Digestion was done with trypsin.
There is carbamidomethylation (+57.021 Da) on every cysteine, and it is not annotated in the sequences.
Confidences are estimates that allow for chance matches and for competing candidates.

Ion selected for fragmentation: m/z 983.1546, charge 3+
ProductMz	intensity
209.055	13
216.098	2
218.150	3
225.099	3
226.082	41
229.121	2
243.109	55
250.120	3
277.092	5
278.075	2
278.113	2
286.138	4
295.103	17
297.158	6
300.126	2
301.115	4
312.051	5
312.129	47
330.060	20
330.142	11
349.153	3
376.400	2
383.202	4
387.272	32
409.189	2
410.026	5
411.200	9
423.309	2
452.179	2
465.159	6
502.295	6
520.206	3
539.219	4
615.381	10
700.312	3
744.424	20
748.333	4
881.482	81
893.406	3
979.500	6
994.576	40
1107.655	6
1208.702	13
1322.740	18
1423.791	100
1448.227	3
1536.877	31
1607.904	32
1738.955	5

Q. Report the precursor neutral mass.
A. (m/z − 1.00728) × 3 = 2946.442 Da.

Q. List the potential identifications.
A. NQSVGENYTTDMAITNTLIHELDVLR
Match confidence: secure, 99%
Close rivals: none

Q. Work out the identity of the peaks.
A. 216.10 (internal QS) | 225.10 (b2-H2O) | 226.08 (b2-NH3) | 229.12 (internal LD) | 243.11 (b2) | 250.12 (internal NY-CO) | 278.11 (internal NY) | 286.14 (internal VGE) | 301.12 (internal GEN) | 312.13 (b3-H2O) | 330.14 (b3) | 387.27 (y3) | 411.20 (b4-H2O) | 502.30 (y4) | 615.38 (y5) | 744.42 (y6) | 881.48 (y7) | 994.58 (y8) | 1107.66 (y9) | 1208.70 (y10) | 1322.74 (y11) | 1423.79 (y12) | 1536.88 (y13) | 1607.90 (y14) | 1738.96 (y15)

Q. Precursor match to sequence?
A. Calc. m/z 983.1537, error +0.9 ppm.

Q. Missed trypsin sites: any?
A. Zero missed sites.